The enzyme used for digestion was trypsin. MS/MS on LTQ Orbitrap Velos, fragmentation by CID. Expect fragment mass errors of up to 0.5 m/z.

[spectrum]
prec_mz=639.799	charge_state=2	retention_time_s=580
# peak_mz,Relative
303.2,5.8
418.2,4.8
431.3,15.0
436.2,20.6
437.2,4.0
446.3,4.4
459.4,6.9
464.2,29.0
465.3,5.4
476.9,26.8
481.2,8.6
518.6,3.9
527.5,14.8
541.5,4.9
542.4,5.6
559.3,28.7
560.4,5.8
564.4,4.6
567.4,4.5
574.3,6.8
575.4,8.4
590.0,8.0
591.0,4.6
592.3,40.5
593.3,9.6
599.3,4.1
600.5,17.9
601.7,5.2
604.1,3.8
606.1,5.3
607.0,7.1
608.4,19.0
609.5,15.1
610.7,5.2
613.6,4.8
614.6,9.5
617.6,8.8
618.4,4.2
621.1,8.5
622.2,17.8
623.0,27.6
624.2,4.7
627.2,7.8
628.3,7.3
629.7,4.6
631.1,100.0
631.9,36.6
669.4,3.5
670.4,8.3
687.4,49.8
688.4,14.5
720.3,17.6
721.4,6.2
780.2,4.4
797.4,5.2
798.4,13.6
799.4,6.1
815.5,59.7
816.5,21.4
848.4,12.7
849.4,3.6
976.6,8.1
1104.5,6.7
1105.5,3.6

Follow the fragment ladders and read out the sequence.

The 2+ precursor at m/z 639.799 corresponds to a neutral mass of 1277.583 Da.

Here is the y series, read from the C-terminus and starting from water plus a proton (19.018):
y2 303.2: +284.2 = perhaps F + H, or H + M(+15.99), or K/Q + R (order unknown)
y3 431.3: +128.1 = K/Q
y4 559.3: +128.0 = K/Q
y5 687.4: +128.1 = K/Q
y6 815.5: +128.1 = K/Q
The last y ion falls 463.1 short of MH+, which corresponds to an unresolved gap

Stepping through the b ions from the N-terminus, beginning from a proton (1.007):
b ion 464.2: +463.2 = an unresolved gap
b ion 592.3: +128.1 = K/Q
b ion 720.3: +128.0 = K/Q
b ion 848.4: +128.1 = K/Q
b ion 976.6: +128.2 = K/Q
b ion 1104.5: +127.9 = K/Q
From the final b ion to the whole peptide (MH+ minus water): 156.1 = R

So far the sequence reads (463.2 Da)(K/Q)(K/Q)(K/Q)(K/Q)(K/Q)R, with masses in place of the unread parts.

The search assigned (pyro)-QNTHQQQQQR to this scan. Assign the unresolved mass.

- (pyro)-QNTH: calculated 463.182, observed 463.2
Peptide mass: 1277.586 Da (calculated).

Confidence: 99%
Marked peaks:
mz,ion
631.1,precursor-H2O++
815.5,y6+
687.4,y5+
592.3,b5+
464.2,b4+
559.3,y4+
476.9,y7++
816.5,y6+ iso1
436.2,a4+
720.3,b6+
431.3,y3+
527.5,y8++
688.4,y5+ iso1
798.4,y6-NH3+
848.4,b7+
593.3,b5+ iso1
575.4,b5-NH3+ or y9-H2O++
670.4,y5-NH3+
976.6,b8+
574.3,b5-H2O+
1104.5,b9+
721.4,b6+ iso1
799.4,y6-NH3+ iso1
303.2,y2+
560.4,y4+ iso1
542.4,y4-NH3+
465.3,b4+ iso1
797.4,y6-H2O+
446.3,b4-H2O+
1105.5,b9+ iso1
849.4,b7+ iso1
669.4,y5-H2O+